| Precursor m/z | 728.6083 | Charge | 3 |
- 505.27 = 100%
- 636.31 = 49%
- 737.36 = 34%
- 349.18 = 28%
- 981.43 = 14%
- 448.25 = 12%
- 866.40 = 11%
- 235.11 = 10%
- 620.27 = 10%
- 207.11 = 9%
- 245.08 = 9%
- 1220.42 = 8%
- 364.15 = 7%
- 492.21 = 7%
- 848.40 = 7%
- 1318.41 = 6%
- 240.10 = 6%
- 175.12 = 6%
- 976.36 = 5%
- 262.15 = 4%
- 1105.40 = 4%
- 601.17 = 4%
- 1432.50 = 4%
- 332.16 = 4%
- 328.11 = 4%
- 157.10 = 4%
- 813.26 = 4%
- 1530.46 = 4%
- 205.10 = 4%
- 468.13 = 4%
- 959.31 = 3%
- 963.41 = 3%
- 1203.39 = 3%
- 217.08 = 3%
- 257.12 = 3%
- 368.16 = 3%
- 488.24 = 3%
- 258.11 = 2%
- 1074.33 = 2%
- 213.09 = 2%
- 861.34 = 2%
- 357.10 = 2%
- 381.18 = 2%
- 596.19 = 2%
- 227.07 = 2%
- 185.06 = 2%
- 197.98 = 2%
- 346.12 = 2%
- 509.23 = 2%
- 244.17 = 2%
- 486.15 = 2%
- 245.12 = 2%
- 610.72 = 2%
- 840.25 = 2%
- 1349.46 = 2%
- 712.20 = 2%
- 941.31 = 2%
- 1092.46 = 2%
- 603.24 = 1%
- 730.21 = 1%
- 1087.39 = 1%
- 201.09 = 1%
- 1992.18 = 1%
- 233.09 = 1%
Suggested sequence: YAEQQGS[Phospho]DDEDETMGVSSR
Conf.: 95%
Calculated mass: 2182.7998 Da
Error: +1.5 ppm
Intensity explained: 87%
Bond coverage: 15 of 18
Organism: Sordaria macrospora
Order not fixed by the main ion series: Y1-A2, G6-D8
Matched peaks:
y5: 505.27
y6: 636.31
y7: 737.36
y3: 349.18
y9: 981.43
y4: 448.25
y8: 866.40
b2: 235.11
b5: 620.27
a2: 207.11
internal DE: 245.08
b11-H3PO4: 1220.42
b3: 364.15
b4: 492.21
b11: 1318.41
internal EQ-H2O: 240.10
y1: 175.12
b9-H3PO4: 976.36
y2: 262.15
b10-H3PO4: 1105.40
y3-NH3: 332.16
internal DET-H2O: 328.11
internal GV: 157.10
internal TM-CO: 205.10
b8: 959.31
y9-H2O: 963.41
b10: 1203.39
internal DE-CO: 217.08
internal QQ: 257.12
y5-NH3: 488.24
internal EQ: 258.11
b9: 1074.33
b8-H3PO4: 861.34
internal DE-H2O: 227.07
internal DET: 346.12
y2-NH3: 245.12
b12-H3PO4: 1349.46
b8-H2O: 941.31
y10-H2O: 1092.46
b5-NH3: 603.24
internal AE: 201.09
internal TM: 233.09

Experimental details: The sample analysed here came from Sordaria macrospora. Sample conditions: strain: R19027 (wild type); genotype: wild type; genome: PRJNA391581; material: mycelium; time: 7 days; medium: BMM liquid medium; method: trypsin digestion, pH 8. Proteins were cut into peptides with trypsin.